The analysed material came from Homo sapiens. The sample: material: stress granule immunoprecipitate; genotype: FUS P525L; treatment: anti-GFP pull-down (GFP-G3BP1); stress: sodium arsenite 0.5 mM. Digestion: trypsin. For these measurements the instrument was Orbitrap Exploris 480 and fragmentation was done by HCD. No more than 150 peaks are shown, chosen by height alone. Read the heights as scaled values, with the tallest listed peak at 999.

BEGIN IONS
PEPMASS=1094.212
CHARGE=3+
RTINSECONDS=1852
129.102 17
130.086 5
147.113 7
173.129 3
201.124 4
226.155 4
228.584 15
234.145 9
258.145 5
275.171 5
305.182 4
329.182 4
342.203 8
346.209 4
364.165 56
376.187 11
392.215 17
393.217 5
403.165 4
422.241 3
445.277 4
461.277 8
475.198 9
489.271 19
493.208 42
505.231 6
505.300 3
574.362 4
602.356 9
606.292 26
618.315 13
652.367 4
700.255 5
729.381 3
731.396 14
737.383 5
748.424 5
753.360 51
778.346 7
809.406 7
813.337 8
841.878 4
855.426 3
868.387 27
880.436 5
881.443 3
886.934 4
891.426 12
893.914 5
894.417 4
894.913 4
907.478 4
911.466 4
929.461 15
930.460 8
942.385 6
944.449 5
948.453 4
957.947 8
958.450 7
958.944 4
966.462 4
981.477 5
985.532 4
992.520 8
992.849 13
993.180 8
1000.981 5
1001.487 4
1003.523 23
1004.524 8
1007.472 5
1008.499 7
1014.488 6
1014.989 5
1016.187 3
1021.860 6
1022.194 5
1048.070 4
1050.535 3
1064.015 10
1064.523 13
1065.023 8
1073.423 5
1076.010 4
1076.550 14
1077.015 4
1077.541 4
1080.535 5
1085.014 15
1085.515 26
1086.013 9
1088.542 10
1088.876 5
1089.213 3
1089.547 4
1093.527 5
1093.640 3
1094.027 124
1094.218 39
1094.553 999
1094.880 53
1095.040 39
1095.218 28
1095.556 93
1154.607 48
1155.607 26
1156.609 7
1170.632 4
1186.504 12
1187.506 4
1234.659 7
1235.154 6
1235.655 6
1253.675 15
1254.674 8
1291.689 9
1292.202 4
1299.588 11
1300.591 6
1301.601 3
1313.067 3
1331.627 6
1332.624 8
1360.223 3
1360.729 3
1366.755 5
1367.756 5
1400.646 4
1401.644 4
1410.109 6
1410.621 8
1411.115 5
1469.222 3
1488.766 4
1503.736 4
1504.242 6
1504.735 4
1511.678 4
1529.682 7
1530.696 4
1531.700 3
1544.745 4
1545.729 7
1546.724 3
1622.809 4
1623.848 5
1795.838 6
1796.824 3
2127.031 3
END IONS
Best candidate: MSSPC(cam)HIEMILTEKEQIVPKPEEEVAQK (0.99)
Modified residues: carbamidomethylation on C5; Formula: C141H234N36O47S3; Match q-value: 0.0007; Source protein: Large ribosomal subunit protein uL22 (RPL17, P18621); Protein positions: 140-167; Species: Homo sapiens; Cleavage: one end was not made by the enzyme
Ion assignments: 147.113 [y1+], 275.171 [y2+], 346.209 [y3+], 445.277 [y4+], 929.461 [y8+], 1154.607 [y10+], 1253.675 [y11+], 1366.755 [y12+], 1623.848 [y14+], 1048.070 [y18++], 1234.659 [y21++], 992.520 [y25+++], 1050.535 [y27+++], 403.165 [b4+], 700.255 [b6+], 813.337 [b7+], 942.385 [b8+], 1073.423 [b9+], 1186.504 [b10+], 1299.588 [b11+], 1400.646 [b12+], 1529.682 [b13+], 893.914 [b15++], 957.947 [b16++], 1014.488 [b17++], 2127.031 [b18+], 1064.015 [b18++], 1503.736 [b26++], 129.102 [y1-H2O+], 130.086 [y1-NH3+], 258.145 [y2-NH3+], 329.182 [y3-NH3+], 1511.678 [b13-H2O+], 1088.542 [precursor-NH3+++], 1094.218 [precursor+++], 894.417 [b15++ 13C], 894.913 [b15++ 13C2], 930.460 [y8+ 13C], 958.450 [b16++ 13C], 958.944 [b16++ 13C2], 992.849 [y25+++ 13C], 993.180 [y25+++ 13C2], 1014.989 [b17++ 13C], 1064.523 [b18++ 13C], 1065.023 [b18++ 13C2], 1088.876 [precursor-NH3+++ 13C], 1089.213 [precursor-NH3+++ 13C2], 1089.547 [precursor-NH3+++ 13C3], 1155.607 [y10+ 13C], 1156.609 [y10+ 13C2], 1187.506 [b10+ 13C], 1235.154 [y21++ 13C], 1235.655 [y21++ 13C2], 1254.674 [y11+ 13C], 1300.591 [b11+ 13C], 1301.601 [b11+ 13C2], 1367.756 [y12+ 13C], 1401.644 [b12+ 13C], 1504.242 [b26++ 13C], 1504.735 [b26++ 13C2], 1530.696 [b13+ 13C], 1531.700 [b13+ 13C2]